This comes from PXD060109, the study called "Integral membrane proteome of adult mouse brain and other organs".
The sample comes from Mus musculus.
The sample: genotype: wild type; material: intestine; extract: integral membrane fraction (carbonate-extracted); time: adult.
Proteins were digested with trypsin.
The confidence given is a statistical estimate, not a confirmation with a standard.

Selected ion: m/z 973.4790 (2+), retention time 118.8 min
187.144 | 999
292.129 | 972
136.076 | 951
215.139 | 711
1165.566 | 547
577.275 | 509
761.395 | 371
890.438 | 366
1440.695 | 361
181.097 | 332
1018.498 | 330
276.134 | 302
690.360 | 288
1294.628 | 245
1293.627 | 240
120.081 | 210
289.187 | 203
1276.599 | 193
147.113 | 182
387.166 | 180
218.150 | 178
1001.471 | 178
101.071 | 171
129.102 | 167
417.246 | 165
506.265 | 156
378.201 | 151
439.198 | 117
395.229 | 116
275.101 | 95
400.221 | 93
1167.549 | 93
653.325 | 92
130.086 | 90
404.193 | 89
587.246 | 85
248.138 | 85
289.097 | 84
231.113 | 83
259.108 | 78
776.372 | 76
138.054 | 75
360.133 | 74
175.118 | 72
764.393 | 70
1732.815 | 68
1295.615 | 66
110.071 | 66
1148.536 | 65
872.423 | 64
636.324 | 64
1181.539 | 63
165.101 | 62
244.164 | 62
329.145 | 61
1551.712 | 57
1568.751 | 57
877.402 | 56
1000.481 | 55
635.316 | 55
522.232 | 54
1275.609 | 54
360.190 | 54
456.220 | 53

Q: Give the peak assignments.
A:
ion	m/z
immonium Q	101.071
immonium F	120.081
y1-H2O	129.102
y1-NH3	130.086
immonium Y	136.076
y1	147.113
a2	187.144
b2	215.139
y2	218.150
internal-QF-CO	248.138
internal-QF	276.134
internal-C[Carbamidomethyl]Q	289.097
y3	289.187
internal-YQ	292.129
internal-QEA	329.145
internal-C[Carbamidomethyl]QA	360.133
b3-H2O	360.190
b3	378.201
y4-NH3	400.221
internal-QFQ	404.193
y4	417.246
internal-YQF	439.198
b4	506.265
y5	577.275
b5-H2O	635.316
b5	653.325
y6	690.360
y7	761.395
y13-NH3 2+	776.372
y8-H2O	872.423
y8	890.438
y9-H2O	1000.481
y9-NH3	1001.471
y9	1018.498
y10-NH3	1148.536
y10	1165.566
b9-H2O	1167.549
y11-H2O	1275.609
y11-NH3	1276.599
y11	1293.627
y11 M+1	1294.628
y12	1440.695
y13-NH3	1551.712
y13	1568.751

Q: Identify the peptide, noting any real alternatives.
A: TIYQFQFQEALC[Carbamidomethyl]QAAK
Reliability: 99%

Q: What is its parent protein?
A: Angiotensin-converting enzyme 2 (Ace2, Q8R0I0), residues 519 to 534.

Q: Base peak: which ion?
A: m/z 187.144 is due to a2, that is, the first 2 residues (TI), charge 1+, minus CO.

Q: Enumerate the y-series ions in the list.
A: y1, y2, y3, y4, y5, y6, y7, y8, y9, y10, y11, y12 and y13.

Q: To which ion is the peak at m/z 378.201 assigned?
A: What appears at m/z 378.201 is b3, namely the first 3 residues (TIY), charge 1+.